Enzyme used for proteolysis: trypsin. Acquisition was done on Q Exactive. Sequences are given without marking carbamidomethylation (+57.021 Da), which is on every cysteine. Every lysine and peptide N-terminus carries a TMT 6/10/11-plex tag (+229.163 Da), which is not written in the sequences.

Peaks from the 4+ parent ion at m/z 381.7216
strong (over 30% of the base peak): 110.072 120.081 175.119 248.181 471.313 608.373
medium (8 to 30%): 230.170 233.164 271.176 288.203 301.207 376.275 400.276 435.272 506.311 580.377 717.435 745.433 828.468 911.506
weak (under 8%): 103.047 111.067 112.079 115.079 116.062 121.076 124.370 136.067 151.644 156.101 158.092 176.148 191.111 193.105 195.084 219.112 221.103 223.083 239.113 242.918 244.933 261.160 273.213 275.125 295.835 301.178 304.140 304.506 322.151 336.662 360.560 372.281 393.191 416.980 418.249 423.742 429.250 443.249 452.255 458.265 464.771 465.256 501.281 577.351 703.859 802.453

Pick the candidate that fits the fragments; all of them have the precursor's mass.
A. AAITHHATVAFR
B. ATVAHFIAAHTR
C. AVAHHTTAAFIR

C.

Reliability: 0.99
Explained peaks: 110.072 is imm(H) | 120.081 is imm(F) | 158.092 is y1-NH3 | 175.119 is y1 | 219.112 is internal AF | 221.103 is internal HT-H2O | 230.170 is intact tag | 233.164 is internal FI-CO | 239.113 is internal HT | 261.160 is internal FI | 271.176 is y2-NH3 | 273.213 is a1 | 275.125 is internal HH | 288.203 is y2 | 301.207 is b1 | 372.281 is a2 | 400.276 is b2 | 418.249 is y3-NH3 | 423.742 is b6++ | 435.272 is y3 | 465.256 is b7-H2O++ | 471.313 is b3 | 506.311 is y4 | 577.351 is y5 | 580.377 is a4 | 608.373 is b4 | 717.435 is a5 | 745.433 is b5 | 828.468 is b6-H2O